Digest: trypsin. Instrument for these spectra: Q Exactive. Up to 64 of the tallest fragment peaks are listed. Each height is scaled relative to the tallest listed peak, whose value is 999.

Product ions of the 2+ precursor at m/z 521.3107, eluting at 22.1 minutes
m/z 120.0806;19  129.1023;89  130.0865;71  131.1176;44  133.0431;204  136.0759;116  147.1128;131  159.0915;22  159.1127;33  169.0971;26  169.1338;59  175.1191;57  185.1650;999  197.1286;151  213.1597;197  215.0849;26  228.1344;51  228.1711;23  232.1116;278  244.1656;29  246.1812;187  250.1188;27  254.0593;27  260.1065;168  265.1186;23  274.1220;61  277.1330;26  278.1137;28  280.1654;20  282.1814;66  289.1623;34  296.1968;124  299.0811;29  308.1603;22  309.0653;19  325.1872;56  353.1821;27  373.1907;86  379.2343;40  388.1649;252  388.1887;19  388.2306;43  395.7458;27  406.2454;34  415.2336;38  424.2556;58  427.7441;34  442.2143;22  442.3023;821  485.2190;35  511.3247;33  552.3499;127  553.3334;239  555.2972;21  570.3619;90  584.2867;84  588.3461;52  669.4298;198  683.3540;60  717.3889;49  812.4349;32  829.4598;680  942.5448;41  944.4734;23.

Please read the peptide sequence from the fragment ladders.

Neutral precursor mass: 1040.607 Da, from m/z 521.3107 at charge 2+.

y ions: C-terminus first, starting mass water plus a proton (19.018):
y1 147.1128: +128.0950 = K
y2 246.1812: +99.0684 = V
y4 442.3023: +196.1211 = possibly P + V (order not shown)
y5 570.3619: +128.0596 = Q
y6 669.4298: +99.0679 = V
y7 829.4598: +160.0300 = C(+57.02)
y8 942.5448: +113.0850 = L/I
From the last y ion to the whole peptide (MH+): 99.07 = V

b series | from N-terminus | start H+ (1.007):
b2 213.1597: +212.1524 = possibly L/I + V (order not shown)
b3 373.1907: +160.0310 = C(+57.02)

What the steps support is VLC[+57.0215]VQ[196.1211 Da]VK; they leave the rest open. Read L as L or I.

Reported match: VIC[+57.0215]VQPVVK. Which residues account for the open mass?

196.1211 Da is PV, whose residues add up to 196.121.
Whole peptide: calculated 1040.605 Da, measured 1040.607.

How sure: 0.99
Explained peaks:
- 129.1023: y(1)-H2O+
- 130.0865: y(1)-NH3+
- 133.0431: imm(C(cam))
- 147.1128: y(1)+
- 169.1338: PV-CO internal
- 185.1650: a(2)+
- 197.1286: PV internal
- 213.1597: b(2)+
- 228.1344: VQ internal
- 228.1711: y(2)-H2O+
- 232.1116: C[+57.0215]V-CO internal
- 246.1812: y(2)+
- 260.1065: C[+57.0215]V internal
- 274.1220: IC[+57.0215] internal
- 296.1968: PVV internal
- 325.1872: VQP internal
- 373.1907: b(3)+
- 388.1649: C[+57.0215]VQ internal
- 415.2336: y(7)++
- 424.2556: VQPV internal
- 442.3023: y(4)+
- 485.2190: C[+57.0215]VQP internal
- 553.3334: y(5)-NH3+
- 570.3619: y(5)+
- 669.4298: y(6)+
- 812.4349: y(7)-NH3+
- 829.4598: y(7)+
- 942.5448: y(8)+